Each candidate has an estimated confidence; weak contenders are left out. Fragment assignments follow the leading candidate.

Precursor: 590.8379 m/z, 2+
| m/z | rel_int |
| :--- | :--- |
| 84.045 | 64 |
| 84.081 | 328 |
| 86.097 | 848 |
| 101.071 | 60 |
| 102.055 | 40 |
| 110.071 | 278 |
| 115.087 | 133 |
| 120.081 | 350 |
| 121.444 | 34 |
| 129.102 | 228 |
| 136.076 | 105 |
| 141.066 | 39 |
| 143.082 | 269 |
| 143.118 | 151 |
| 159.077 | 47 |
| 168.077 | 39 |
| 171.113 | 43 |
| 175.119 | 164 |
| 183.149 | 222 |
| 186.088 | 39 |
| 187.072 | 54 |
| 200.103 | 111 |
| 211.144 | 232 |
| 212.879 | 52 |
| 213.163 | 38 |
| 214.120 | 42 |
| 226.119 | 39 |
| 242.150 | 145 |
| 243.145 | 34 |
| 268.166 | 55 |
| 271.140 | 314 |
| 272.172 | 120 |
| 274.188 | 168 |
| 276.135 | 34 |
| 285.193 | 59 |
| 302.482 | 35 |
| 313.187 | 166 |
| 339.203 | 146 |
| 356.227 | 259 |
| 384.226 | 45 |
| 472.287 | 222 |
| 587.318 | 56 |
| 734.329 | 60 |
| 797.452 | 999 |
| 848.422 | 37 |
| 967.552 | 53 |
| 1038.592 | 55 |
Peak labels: 175.119 (y1 +R), 272.172 (y2 +P), 472.287 (y4 +VT), 587.318 (y5 +D), 797.452 (y7 +PL), 967.552 (y9 +GL), 1038.592 (y10 +A), 143.082 (b2 +AA), 214.120 (b3 +A), 271.140 (b4 +G), 384.226 (b5 +L), 115.087 (a2), 243.145 (a4), 356.227 (a5), 143.118 (internal-GL-CO), 171.113 (internal-GL), 183.149 (internal-LP-CO), 200.103 (internal-AAG), 211.144 (internal-LP), 242.150 (internal-AGL), 268.166 (internal-GLP), 313.187 (internal-AAGL), 339.203 (internal-AGLP), 86.097 (immonium L/I)
Assignment: AAAGLPLDVTPR 0.99
Elemental formula: C52H89N15O16 | Error: +0.1 ppm | Explained intensity: 69% | Cleavages seen: 8 of 11 | Precursor neutral mass: 1179.661 Da | Stretches of unproven order: P6-L7, V9-T10

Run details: The sample material stems from Microbacterium sp. Recorded for this sample: strain: HG3. Enzymatic digestion was performed using trypsin. Measurements were performed with Q Exactive HF as the instrument.